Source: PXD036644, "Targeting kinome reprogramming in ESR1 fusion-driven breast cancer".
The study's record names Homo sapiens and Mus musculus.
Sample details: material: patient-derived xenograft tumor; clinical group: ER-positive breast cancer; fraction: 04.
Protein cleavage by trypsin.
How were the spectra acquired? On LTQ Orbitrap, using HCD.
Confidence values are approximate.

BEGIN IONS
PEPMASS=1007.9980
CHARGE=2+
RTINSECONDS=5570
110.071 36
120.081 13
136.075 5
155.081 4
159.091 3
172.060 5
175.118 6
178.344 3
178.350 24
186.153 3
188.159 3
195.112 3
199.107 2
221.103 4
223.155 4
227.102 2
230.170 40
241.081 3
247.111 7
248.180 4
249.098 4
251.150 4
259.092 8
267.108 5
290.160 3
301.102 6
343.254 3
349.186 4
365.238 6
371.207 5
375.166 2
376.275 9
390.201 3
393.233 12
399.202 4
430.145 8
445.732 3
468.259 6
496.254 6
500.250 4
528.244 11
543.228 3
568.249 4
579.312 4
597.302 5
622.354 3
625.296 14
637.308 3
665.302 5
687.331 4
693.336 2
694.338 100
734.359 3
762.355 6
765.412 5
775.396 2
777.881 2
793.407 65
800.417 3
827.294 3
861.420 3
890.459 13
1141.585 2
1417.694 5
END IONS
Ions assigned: 247.111 = y2, 393.233 = b1, 579.312 = b2, 694.338 = b3, 793.407 = b4, 890.459 = b5, 1141.585 = b8, 1417.694 = b10, 777.881 = b11++, 775.396 = b4-H2O, 365.238 = a1, 765.412 = a4, 155.081 = int(PG), 195.112 = int(PP), 199.107 = int(TP), 223.155 = int(HI-CO), 249.098 = int(EH-H2O), 251.150 = int(HI), 267.108 = int(EH), 349.186 = int(PPPG), 399.202 = int(PPGF), 496.254 = int(PPPGF), 528.244 = int(PPGFE), 568.249 = int(PGFEH), 625.296 = int(PPPGFE), 665.302 = int(PPGFEH), 110.071 = Imm-H, 120.081 = Imm-F, 136.075 = Imm-Y, 159.091 = Imm-W, 230.170 = tag ion
Matches:
#1 [TMT6plex]-YWDVPPPGFEHITPM (secure)
Modified residues: a TMT 6/10/11-plex tag on the N-terminus
Molecular formula: C94[13C]4H136N19[15N]O24S
Monoisotopic mass: 2013.9862 Da
Share of listed intensity explained: 72%
Cleavages seen: 9 of 14
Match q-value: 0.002
Cleavage: one end was not made by the enzyme